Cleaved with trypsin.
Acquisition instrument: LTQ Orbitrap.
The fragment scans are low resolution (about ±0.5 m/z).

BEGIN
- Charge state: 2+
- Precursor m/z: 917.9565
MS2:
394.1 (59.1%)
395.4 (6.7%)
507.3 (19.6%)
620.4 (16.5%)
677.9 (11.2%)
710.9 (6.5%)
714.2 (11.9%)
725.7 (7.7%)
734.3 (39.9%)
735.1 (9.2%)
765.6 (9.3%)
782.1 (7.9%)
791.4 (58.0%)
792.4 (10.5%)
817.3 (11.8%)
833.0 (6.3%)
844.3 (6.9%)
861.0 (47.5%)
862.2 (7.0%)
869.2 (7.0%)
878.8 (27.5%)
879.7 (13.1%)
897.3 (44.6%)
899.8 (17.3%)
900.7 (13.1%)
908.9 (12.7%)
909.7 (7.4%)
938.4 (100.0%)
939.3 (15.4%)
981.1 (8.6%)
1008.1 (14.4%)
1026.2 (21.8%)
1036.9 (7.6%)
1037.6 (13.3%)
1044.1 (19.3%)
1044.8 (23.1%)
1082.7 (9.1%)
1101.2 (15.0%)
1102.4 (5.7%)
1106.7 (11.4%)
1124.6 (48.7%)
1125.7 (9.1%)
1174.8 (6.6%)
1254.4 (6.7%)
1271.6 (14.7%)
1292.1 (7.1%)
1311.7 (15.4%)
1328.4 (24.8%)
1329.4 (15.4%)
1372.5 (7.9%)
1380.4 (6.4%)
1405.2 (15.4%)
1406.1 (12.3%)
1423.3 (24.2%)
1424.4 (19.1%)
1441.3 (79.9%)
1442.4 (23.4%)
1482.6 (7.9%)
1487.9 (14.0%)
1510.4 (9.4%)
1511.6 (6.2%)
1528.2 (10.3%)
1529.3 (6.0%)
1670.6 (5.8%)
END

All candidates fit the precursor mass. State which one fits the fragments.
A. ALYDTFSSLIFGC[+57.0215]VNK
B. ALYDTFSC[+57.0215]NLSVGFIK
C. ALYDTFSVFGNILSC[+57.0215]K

It is C, ALYDTFSVFGNILSC[+57.0215]K.

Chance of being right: 99%
Peak identities:
* 394.1 = y3
* 507.3 = y4
* 620.4 = y5
* 677.9 = y12-18^2
* 734.3 = y6
* 735.1 = y6 iso1
* 791.4 = y7
* 792.4 = y7 iso1
* 897.3 = b8
* 908.9 = precursor-18^2
* 938.4 = y8
* 939.3 = y8 iso1
* 1037.6 = y9
* 1101.2 = b10
* 1102.4 = b10 iso1
* 1124.6 = y10
* 1125.7 = y10 iso1
* 1254.4 = y11-17
* 1271.6 = y11
* 1328.4 = b12
* 1329.4 = b12 iso1
* 1372.5 = y12
* 1487.9 = y13
* 1670.6 = b15-18